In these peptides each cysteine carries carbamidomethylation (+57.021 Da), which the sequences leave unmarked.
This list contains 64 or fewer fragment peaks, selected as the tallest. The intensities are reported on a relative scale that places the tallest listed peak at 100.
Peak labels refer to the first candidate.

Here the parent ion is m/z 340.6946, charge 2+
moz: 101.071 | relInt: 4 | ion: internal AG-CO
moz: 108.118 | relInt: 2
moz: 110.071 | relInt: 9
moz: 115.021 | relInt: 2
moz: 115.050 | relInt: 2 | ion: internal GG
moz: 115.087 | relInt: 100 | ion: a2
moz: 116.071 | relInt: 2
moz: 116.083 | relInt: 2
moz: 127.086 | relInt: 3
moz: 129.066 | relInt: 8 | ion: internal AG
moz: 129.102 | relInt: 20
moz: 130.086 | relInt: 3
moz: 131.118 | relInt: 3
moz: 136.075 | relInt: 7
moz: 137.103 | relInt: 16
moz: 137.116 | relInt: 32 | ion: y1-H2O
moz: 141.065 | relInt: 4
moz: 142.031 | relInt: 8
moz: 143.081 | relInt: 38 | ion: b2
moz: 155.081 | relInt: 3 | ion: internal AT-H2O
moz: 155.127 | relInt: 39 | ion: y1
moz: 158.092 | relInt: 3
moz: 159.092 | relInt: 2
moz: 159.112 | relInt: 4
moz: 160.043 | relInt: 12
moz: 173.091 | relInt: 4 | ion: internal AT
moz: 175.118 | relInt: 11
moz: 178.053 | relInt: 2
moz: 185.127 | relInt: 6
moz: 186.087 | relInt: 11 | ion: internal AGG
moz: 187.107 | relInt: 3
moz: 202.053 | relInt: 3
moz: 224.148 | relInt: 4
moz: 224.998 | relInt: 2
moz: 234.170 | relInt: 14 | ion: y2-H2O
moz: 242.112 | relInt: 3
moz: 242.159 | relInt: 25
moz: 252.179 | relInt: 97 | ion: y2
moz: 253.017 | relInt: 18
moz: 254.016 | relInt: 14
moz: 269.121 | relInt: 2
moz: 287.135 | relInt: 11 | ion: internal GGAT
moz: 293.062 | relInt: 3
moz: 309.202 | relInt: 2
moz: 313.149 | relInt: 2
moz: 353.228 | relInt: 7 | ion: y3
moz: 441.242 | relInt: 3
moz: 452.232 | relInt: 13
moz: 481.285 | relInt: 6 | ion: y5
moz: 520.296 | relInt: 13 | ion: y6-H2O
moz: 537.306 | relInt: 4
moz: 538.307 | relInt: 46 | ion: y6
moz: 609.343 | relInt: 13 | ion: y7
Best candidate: AAGGATPK[Label:13C(6)15N(2)] (prob. 99%)
Precursor mass error: +0.3 ppm
Intensity explained: 67%
Species: Homo sapiens
Measured neutral mass: 679.375 Da
Order not shown by the fragments: G4-A5

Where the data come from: This sample is of Homo sapiens origin. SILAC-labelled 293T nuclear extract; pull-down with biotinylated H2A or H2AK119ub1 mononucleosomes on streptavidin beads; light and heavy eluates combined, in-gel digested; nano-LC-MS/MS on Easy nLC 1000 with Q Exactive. Experimental condition: strain: HEK293T; material: nuclear extract pull-down; extract: mononucleosome pull-down, in-gel digest; bait: H2AK119ub1 mononucleosome and unmodified H2A mononucleosome mixed. The proteins underwent trypsin digestion. Mass spectrometer Q Exactive, fragmentation HCD.